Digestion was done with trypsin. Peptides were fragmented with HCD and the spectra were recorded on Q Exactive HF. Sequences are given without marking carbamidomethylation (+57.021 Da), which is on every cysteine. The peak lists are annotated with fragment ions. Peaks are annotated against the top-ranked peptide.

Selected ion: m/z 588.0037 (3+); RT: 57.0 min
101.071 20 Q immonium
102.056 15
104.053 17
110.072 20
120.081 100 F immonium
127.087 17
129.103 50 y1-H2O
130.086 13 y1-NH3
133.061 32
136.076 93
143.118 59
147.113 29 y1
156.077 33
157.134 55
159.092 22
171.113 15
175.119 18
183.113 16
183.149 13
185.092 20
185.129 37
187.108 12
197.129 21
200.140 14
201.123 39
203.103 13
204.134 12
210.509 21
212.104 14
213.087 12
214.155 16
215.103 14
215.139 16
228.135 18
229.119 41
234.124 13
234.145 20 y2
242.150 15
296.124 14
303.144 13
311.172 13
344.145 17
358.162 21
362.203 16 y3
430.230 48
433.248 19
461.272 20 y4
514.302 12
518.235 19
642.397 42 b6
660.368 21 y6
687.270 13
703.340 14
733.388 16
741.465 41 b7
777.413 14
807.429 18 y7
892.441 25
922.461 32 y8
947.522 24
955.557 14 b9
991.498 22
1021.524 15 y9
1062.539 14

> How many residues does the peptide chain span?
It has 16 residues.

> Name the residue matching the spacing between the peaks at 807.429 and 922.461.
The gap is 115.032, which matches aspartate (D), residue mass 115.027.

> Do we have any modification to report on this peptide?
No, nothing to report.

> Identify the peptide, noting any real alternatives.
KVFGPIVVDFAQVQSK
Posterior probability: 99%

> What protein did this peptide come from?
Dynein heavy chain, cytoplasmic (LOC116299720, A0A6P8I8B9, Actinia tenebrosa), residues 1102 to 1117.

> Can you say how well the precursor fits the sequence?
The calculated m/z is 588.0014, so the error is +3.8 ppm.

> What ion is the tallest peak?
m/z 120.081 corresponds to F immonium, i.e. the immonium ion of phenylalanine.

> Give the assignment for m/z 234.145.
m/z 234.145 represents y2, namely the last 2 residues (SK), charge 1+.